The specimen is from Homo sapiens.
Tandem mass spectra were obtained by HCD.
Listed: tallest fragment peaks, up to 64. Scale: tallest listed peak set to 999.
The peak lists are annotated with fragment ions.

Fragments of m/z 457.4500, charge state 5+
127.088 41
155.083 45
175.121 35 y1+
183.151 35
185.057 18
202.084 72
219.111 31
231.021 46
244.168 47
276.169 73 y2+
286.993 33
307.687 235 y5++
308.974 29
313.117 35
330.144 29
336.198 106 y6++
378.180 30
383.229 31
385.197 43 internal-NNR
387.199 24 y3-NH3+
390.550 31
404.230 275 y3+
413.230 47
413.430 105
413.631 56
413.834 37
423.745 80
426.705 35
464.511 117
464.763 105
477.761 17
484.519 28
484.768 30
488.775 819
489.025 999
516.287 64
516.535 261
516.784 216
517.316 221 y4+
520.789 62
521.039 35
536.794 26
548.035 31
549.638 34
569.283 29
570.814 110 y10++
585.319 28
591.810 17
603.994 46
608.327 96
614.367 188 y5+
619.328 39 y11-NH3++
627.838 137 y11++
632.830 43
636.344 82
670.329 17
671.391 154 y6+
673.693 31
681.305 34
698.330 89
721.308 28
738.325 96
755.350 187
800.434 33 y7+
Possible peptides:
1) [Carbamyl]-AFLLDALKNNRPSEGPLQTR	0.90
Calculated monoisotopic mass: 2282.2131 Da
Precursor error: +0.2 ppm
Matched intensity: 27%
Backbone bonds with an ion: 9 of 19
Taxon: Homo sapiens
Neutral mass: 2282.214 Da
Residues whose order the peaks leave open: A1-N9, R11-S13